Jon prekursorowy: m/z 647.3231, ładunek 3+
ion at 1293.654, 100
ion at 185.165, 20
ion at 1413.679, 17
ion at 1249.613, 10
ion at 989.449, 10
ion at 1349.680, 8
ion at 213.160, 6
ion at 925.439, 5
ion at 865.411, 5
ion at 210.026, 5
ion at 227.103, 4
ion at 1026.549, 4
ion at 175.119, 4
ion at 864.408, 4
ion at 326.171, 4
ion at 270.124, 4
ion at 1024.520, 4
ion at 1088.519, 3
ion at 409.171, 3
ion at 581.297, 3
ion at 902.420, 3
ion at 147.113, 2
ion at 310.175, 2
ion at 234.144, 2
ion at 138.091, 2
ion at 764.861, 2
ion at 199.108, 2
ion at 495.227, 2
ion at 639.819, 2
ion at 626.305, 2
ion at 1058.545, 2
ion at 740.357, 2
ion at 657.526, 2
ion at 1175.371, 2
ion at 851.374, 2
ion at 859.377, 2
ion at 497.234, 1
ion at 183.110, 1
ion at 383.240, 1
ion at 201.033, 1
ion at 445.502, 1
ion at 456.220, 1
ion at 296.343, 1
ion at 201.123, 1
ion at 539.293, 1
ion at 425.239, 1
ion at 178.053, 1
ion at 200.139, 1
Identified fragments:
175.119,y1 +R
902.420,y7
989.449,y8 +S
495.227,y8++
1088.519,y9 +V
1413.679,y12 +PEV
864.408,y15++ +EAN
213.160,b2 +IV
1024.520,y9-CH4SO
1349.680,y12-CH4SO
185.165,a2
326.171,int. PEV
425.239,int. PEVV
Likeliest peptide: IVEANPEVVSHNM[Oxidation]ETVR, probability 90%
Molecular formula: C81H134N24O29S; Backbone bonds with an ion: 6 of 16; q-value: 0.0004; Protein: Lipoyl synthase (lipA, A5FNF9); Species: Flavobacterium johnsoniae; Measured neutral mass: 1938.947 Da; Stretches of unproven order: I1-V2, E3-N5, P6-V8, H11-V16

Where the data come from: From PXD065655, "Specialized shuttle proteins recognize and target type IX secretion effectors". organism=Flavobacterium johnsoniae. The sample: strain: CJ1827 (streptomycin-resistant derivative of ATCC 17061); material: cell lysate; medium: Casitone Yeast Extract (CYE); extract: anti-GFP co-immunoprecipitation after DSSO cross-linking. Protease used: trypsin. MS/MS acquired on Q Exactive Plus. Where isotope peaks gave a fragment's charge, it was converted to its singly charged m/z.